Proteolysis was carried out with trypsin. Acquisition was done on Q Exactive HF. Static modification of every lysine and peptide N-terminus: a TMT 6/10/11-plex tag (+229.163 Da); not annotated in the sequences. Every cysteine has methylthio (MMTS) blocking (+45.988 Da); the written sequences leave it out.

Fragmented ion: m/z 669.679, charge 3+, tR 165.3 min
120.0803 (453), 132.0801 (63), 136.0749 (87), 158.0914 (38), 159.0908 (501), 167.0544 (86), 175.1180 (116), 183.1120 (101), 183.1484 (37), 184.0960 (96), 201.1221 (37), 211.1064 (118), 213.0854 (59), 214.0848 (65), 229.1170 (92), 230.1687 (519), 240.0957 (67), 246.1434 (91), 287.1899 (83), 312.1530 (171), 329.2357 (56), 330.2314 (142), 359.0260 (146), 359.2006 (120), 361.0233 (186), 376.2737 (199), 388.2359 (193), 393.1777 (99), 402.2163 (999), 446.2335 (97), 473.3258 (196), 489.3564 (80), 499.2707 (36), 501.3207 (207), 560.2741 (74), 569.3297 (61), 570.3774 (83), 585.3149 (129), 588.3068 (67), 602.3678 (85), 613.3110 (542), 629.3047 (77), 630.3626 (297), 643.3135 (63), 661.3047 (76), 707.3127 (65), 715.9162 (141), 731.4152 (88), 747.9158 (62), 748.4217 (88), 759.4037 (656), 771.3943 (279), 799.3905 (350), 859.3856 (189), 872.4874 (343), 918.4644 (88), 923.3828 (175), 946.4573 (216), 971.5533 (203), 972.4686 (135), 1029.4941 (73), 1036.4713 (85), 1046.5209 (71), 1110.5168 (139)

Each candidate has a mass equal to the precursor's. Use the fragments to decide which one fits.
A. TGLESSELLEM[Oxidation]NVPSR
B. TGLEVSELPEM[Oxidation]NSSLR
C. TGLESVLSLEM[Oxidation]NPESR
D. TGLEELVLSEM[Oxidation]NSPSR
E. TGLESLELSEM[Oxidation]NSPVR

Option D. Per candidate, the matched b and y ions number 5 for A, 4 for B, 4 for C, 13 for D and 4 for E.

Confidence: confident
Fragment assignments: 175.12 (y1+), 359.20 (y3+), 446.23 (y4+), 560.27 (y5+), 707.31 (y6+), 923.38 (y8+), 1036.47 (y9+), 388.24 (b2+), 501.32 (b3+), 630.36 (b4+), 759.40 (b5+), 872.49 (b6+), 971.55 (b7+), 158.09 (y1-NH3+), 643.31 (y6-CH4SO+), 859.39 (y8-CH4SO+), 972.47 (y9-CH4SO+), 473.33 (a3+), 602.37 (a4+), 230.17 (intact tag)